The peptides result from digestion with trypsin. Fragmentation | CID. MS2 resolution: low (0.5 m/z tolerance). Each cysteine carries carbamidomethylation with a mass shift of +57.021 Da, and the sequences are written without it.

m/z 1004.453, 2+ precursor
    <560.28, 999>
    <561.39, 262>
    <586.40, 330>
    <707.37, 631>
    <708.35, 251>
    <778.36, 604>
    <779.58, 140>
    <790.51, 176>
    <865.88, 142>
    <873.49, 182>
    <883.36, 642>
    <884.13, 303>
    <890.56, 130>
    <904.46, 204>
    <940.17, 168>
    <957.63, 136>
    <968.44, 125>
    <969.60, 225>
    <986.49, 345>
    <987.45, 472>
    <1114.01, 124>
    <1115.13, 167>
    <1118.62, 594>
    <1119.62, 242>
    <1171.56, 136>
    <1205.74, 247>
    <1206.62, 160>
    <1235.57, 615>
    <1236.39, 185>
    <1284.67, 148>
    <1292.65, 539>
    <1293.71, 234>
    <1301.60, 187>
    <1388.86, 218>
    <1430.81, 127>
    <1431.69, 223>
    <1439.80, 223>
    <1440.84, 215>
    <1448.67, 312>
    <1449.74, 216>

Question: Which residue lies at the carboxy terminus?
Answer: R, that is, arginine.

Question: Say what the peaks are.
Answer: 560.28 = y4, 707.37 = y5, 778.36 = y6, 1118.62 = y9, 1292.65 = y11, 986.49 = b8-18, 1448.67 = b12, 561.39 = y4 M+1, 708.35 = y5 M+1, 1205.74 = y10, 1119.62 = y9 M+1, 1293.71 = y11 M+1, 1431.69 = b12-17, 1439.80 = y12, 1449.74 = b12 M+1, 1440.84 = y12 M+1, 1301.60 = b11, 873.49 = b7-17, 1206.62 = y10 M+1, 865.88 = y14^2, 890.56 = b7

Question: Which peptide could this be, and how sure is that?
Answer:
1) YNYQFSSNPEAFPFMR(+10) (near certain)

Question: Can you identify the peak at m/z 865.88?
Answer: The ion observed at m/z 865.88 is y14^2. It represents the last 14 residues (YQFSSNPEAFPFMR), charge 2+.